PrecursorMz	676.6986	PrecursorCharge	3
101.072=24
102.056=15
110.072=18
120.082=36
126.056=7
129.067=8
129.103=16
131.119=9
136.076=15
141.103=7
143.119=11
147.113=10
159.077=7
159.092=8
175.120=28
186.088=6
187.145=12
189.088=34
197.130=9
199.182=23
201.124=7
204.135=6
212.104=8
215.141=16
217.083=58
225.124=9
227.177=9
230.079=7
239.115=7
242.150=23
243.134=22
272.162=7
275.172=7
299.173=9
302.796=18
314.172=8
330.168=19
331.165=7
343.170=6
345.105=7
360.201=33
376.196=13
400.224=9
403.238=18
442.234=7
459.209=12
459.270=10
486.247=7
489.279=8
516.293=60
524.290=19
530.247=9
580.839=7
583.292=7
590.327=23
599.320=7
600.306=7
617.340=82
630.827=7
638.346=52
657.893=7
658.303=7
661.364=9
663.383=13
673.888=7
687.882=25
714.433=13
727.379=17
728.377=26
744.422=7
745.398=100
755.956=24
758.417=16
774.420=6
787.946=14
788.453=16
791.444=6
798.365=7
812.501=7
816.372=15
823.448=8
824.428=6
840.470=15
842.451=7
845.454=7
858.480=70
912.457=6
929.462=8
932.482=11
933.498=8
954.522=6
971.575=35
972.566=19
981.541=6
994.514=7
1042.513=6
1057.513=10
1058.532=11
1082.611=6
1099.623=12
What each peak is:
745.398 → y7
617.340 → y6
858.480 → y8
516.293 → y5
217.083 → b2
971.575 → y9
189.088 → a2
360.201 → y3
175.120 → y1
728.377 → y7-NH3
101.072 → imm(Q)
242.150 → int LQ
199.182 → int IL-CO
243.134 → int EL
330.168 → b3
727.379 → y7-H2O
215.141 → int EL-CO
816.372 → b8
102.056 → imm(E)
840.470 → y8-H2O
459.209 → b4
1099.623 → y10
1057.513 → b10
459.270 → y4
299.173 → int GLQ
400.224 → int QTGL
225.124 → int EL-H2O
227.177 → int IL
530.247 → b5
314.172 → int LEA
929.462 → b9
658.303 → b6
159.077 → int TG
600.306 → y6-NH3
798.365 → b8-H2O
272.162 → int TGL
442.234 → int LEAQ
599.320 → y6-H2O
1082.611 → y10-NH3
186.088 → int GQ
343.170 → y3-NH3
Suggested sequence: SELEAQTGLQILQTGVGQR - 0.99
Modified residues: none | Elemental formula: C85H146N26O31 | Theoretical neutral mass: 2027.0647 Da | Error: +4.6 ppm | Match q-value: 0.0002

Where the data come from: The study covers Mus musculus and Rattus norvegicus. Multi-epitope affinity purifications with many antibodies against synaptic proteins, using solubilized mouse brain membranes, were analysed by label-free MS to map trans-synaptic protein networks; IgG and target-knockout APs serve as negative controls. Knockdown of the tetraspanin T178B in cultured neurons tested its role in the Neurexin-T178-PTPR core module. The digest was prepared with trypsin. Ion dissociation was performed by HCD.